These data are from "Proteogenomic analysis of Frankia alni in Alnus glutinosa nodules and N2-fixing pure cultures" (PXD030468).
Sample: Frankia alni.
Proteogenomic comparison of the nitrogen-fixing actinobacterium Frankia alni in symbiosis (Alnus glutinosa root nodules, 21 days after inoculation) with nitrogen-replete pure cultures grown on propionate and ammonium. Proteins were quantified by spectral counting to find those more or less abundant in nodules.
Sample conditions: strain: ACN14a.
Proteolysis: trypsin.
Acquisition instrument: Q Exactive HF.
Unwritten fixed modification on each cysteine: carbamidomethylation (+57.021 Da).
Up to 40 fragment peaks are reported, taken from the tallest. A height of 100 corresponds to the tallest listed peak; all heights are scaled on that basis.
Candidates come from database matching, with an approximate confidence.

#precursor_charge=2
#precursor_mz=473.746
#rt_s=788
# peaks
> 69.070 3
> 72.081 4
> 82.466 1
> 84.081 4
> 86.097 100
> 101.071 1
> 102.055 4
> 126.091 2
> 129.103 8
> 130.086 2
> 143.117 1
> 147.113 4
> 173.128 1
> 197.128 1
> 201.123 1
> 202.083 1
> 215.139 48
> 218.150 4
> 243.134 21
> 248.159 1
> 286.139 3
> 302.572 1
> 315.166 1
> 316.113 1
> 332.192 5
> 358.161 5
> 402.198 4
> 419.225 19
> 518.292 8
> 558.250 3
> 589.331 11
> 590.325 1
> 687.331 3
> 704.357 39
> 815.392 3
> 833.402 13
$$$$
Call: IEDAVSNAK [0.99]
Modifications: none
Theoretical neutral mass: 945.4767 Da
Matched intensity: 95%
Cleavages seen: 8 of 8
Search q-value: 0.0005
Order not shown by the fragments: none
Peak labels: 147.113 [y1]; 218.150 [y2]; 332.192 [y3]; 419.225 [y4]; 518.292 [y5]; 589.331 [y6]; 704.357 [y7]; 833.402 [y8]; 243.134 [b2]; 358.161 [b3]; 129.103 [y1-H2O]; 130.086 [y1-NH3]; 201.123 [y2-NH3]; 315.166 [y3-NH3]; 402.198 [y4-NH3]; 687.331 [y7-NH3]; 815.392 [y8-H2O]; 215.139 [a2]; 202.083 [internal SN]; 286.139 [internal DAV]; 316.113 [internal EDA]; 72.081 [imm. V]; 84.081 [imm. K-NH3]; 86.097 [imm. L/I]; 102.055 [imm. E]